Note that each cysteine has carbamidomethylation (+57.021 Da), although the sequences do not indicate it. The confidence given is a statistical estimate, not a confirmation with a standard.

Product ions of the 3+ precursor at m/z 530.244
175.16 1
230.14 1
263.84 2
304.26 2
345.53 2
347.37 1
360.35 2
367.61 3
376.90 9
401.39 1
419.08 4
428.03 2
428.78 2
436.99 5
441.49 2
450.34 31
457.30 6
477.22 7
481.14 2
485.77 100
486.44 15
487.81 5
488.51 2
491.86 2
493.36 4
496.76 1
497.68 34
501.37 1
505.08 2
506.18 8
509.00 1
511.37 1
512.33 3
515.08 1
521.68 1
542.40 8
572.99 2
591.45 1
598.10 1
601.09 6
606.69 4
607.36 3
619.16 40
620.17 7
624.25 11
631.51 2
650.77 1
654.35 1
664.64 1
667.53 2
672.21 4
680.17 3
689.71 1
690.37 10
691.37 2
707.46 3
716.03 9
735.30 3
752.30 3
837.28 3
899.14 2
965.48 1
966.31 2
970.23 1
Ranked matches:
1) SAAFEIAFQS(ph)PANR, confident
Chemical formula: C67H102N19O24P
Cleavages seen: 9 of 13
Neutral mass: 1587.710 Da
Matched peaks: y3 360.35; y6^2 or b4 376.90; b8^2 419.08; y8-H3PO4^2 436.99; y7^2 450.34; y4 457.30; y8^2 485.77; y9-H3PO4^2 493.36; p-H3PO4^3 497.68; b5 506.18; y9^2 542.40; b6 619.16; b6 isotope 620.17; y5 624.25; y11^2 680.17; b7 690.37; b7 isotope 691.37; y12^2 716.03; y6-NH3 735.30; y6 752.30; b8 837.28

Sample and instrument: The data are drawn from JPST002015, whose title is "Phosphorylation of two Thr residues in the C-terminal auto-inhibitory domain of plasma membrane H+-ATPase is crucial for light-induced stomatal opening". Organism: Arabidopsis thaliana. Conditions of this sample: material: guard cell protoplasts; extract: phosphopeptides (HAMMOC enrichment). Proteins were cut into peptides with trypsin. The mass spectrometer was LTQ Orbitrap. Low-resolution MS/MS; allow 0.5 m/z on fragment masses.